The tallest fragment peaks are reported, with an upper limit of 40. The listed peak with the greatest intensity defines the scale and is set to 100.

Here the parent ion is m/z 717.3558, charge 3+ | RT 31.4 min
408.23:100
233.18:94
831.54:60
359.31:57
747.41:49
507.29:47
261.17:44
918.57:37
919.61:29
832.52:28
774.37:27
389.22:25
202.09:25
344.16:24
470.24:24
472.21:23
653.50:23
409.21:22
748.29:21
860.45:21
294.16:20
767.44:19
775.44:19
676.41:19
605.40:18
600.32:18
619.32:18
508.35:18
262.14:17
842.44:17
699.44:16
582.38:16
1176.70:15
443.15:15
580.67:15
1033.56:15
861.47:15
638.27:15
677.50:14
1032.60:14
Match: FIQTDAAINSGNSGGPLVNM[+15.9949]K (confidence 99%)
Modified residues: oxidation on M20; Backbone bonds with an ion: 15 of 20; From protein: Peptidase S1 and S6 chymotrypsin/Hap (Ccel_1938, B8I3E3); Position in protein: 221-241; Protein's organism: Ruminiclostridium cellulolyticum; Measured neutral mass: 2149.046 Da; Order taken from the database: F1-I2, T4-D5, S10-G11, P16-L17, M20-K21
Matched peaks:
| m/z | ion |
|---|---|
| 408.23 | y(3) |
| 233.18 | a(2) |
| 831.54 | y(8) |
| 359.31 | y(6)++ |
| 747.41 | b(7) |
| 507.29 | y(4) |
| 261.17 | b(2) |
| 918.57 | y(9) |
| 774.37 | y(7) |
| 389.22 | b(3) |
| 472.21 | b(4)-H2O |
| 409.21 | y(3) isotope |
| 748.29 | b(7) isotope |
| 860.45 | b(8) |
| 294.16 | y(2) |
| 676.41 | b(6) |
| 605.40 | b(5) |
| 508.35 | y(4) isotope |
| 842.44 | b(8)-H2O |
| 699.44 | y(6)-H2O |
| 1176.70 | y(12) |
| 861.47 | b(8) isotope |
| 1032.60 | y(10) |

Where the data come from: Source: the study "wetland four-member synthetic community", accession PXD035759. The sample: organism: Ruminiclostridium cellulolyticum + Desulfovibrio vulgaris + Methanospirillum hungatei + Methanosaeta concilii; strain: H10 + Hildenborough + JF-1 + GP6; material: cells (quad-culture cell pellet); medium: modified VM medium with 10 g/L cellulose. Digestion protease: trypsin. Peptides were fragmented with HCD and the spectra were recorded on LTQ Orbitrap Elite. Low-resolution MS/MS; allow 0.5 m/z on fragment masses.